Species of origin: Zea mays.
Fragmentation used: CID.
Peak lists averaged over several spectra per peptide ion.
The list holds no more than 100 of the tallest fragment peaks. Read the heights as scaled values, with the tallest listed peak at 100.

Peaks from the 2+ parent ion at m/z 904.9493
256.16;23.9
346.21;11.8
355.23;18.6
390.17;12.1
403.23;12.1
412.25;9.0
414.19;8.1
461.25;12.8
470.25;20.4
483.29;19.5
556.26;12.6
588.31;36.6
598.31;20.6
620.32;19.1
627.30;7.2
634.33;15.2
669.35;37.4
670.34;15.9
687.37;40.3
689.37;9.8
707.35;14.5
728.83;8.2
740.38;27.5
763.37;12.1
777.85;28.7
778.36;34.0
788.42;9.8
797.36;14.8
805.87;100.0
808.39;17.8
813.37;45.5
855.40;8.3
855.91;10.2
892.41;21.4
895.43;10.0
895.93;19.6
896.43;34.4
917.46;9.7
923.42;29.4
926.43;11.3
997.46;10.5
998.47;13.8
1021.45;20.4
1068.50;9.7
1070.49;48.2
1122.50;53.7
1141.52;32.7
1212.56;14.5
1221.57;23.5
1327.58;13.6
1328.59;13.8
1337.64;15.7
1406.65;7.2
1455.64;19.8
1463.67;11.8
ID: VVFGGQVTEEEADSLTK, probability 0.99
Formula: C78H125N19O30
Monoisotopic mass: 1807.8840 Da
Share of listed intensity explained: 43%
Fragment assignments: y6 (634.33), y7 (763.37), y8 (892.41), y9 (1021.45), y10 (1122.50), y11 (1221.57), y13 (1406.65), y14 (1463.67), y15²⁺ (805.87), y16²⁺ (855.40), b3 (346.21), b4 (403.23), b6 (588.31), b7 (687.37), b8 (788.42), b9 (917.46), y15-NH3²⁺ (797.36), prec-H2O²⁺ (895.93), prec-NH3²⁺ (896.43), internal FGGQ (390.17), y16²⁺+i (855.91)